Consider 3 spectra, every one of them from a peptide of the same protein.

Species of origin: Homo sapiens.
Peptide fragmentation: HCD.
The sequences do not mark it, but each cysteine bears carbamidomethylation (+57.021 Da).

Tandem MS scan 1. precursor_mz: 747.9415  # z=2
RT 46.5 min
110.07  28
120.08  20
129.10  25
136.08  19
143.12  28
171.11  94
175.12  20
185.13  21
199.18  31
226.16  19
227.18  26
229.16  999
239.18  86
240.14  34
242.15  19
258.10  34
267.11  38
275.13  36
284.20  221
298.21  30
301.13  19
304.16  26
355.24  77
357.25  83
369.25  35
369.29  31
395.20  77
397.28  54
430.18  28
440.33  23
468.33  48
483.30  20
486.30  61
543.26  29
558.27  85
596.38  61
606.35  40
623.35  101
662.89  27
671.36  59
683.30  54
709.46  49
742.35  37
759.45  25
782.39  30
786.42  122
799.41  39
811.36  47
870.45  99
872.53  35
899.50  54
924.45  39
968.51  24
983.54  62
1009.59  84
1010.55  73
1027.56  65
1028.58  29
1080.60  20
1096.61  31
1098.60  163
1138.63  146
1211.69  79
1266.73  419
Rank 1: VAILAQLYHEKPL - high, 99%
Interpreted peaks: 229.16 = y2 | 357.25 = y3 | 486.30 = y4 | 623.35 = y5 | 786.42 = y6 | 899.50 = y7 | 1027.56 = y8 | 1098.60 = y9 | 1211.69 = y10 | 606.35 = y10^2 | 662.89 = y11^2 | 171.11 = b2 | 284.20 = b3 | 397.28 = b4 | 596.38 = b6 | 709.46 = b7 | 872.53 = b8 | 1009.59 = b9 | 1138.63 = b10 | 1266.73 = b11 | 143.12 = a2 | 369.29 = a4 | 185.13 = int AI | 199.18 = int IL-28 | 226.16 = int KP | 227.18 = int IL | 242.15 = int QL | 267.11 = int HE | 298.21 = int AIL | 301.13 = int YH | 395.20 = int HEK | 430.18 = int YHE | 543.26 = int LYHE | 558.27 = int YHEK | 110.07 = immonium H | 136.08 = immonium Y

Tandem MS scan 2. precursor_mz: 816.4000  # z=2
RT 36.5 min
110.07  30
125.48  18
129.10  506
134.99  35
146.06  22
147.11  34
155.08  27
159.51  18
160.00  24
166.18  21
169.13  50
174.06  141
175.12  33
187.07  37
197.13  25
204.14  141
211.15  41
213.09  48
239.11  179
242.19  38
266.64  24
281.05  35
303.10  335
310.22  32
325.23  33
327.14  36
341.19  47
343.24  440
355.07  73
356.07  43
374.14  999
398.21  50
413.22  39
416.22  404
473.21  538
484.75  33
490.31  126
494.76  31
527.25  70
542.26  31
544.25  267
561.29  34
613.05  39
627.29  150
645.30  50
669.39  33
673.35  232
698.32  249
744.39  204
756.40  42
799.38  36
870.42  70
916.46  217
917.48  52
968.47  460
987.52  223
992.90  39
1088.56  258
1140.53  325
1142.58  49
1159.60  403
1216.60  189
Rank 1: [Acetyl]-MEAVATATAAKEPDKG - fairly high, 90%
Interpreted peaks: 204.14 = y2 | 416.22 = y4 | 673.35 = y6 | 744.39 = y7 | 916.46 = y9 | 987.52 = y10 | 1088.56 = y11 | 1159.60 = y12 | 174.06 = b1 | 303.10 = b2 | 374.14 = b3 | 473.21 = b4 | 544.25 = b5 | 645.30 = b6 | 1216.60 = b12 | 398.21 = y4-18 | 527.25 = y5-18 | 1142.58 = y12-17 | 627.29 = b6-18 | 698.32 = b7-18 | 799.38 = b8-18 | 870.42 = b9-18 | 146.06 = a1 | 213.09 = int PD | 341.19 = int PDK

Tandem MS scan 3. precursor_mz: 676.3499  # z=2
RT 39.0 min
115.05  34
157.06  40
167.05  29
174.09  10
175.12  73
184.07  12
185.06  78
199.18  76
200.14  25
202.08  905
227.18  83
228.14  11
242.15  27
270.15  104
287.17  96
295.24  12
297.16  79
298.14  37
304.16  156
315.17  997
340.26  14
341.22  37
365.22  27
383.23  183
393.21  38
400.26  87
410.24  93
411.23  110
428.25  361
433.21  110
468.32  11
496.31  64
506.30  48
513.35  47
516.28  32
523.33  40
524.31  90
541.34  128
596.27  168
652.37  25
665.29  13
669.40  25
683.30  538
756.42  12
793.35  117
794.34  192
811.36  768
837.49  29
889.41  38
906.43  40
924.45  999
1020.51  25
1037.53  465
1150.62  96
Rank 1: SNLLLQSYEER - high, 99%
Interpreted peaks: 175.12 = y1 | 304.16 = y2 | 433.21 = y3 | 596.27 = y4 | 683.30 = y5 | 811.36 = y6 | 924.45 = y7 | 1037.53 = y8 | 1150.62 = y9 | 202.08 = b2 | 315.17 = b3 | 428.25 = b4 | 541.34 = b5 | 669.40 = b6 | 665.29 = y5-18 | 793.35 = y6-18 | 794.34 = y6-17 | 906.43 = y7-18 | 1020.51 = y8-17 | 184.07 = b2-18 | 185.06 = b2-17 | 297.16 = b3-18 | 298.14 = b3-17 | 410.24 = b4-18 | 411.23 = b4-17 | 523.33 = b5-18 | 524.31 = b5-17 | 652.37 = b6-17 | 174.09 = a2 | 287.17 = a3 | 400.26 = a4 | 199.18 = int LL-28 | 200.14 = int NL-28 | 227.18 = int LL | 228.14 = int NL | 242.15 = int LQ | 340.26 = int LLL | 341.22 = int NLL | 468.32 = int LLLQ

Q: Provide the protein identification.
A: Coiled-coil domain-containing protein 97 (CCDC97, Q96F63).

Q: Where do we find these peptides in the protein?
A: MEAVATATAAKEPDKG (1-16), VAILAQLYHEKPL (93-105), SNLLLQSYEER (221-231).

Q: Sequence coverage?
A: Coverage 12% (40/343 residues).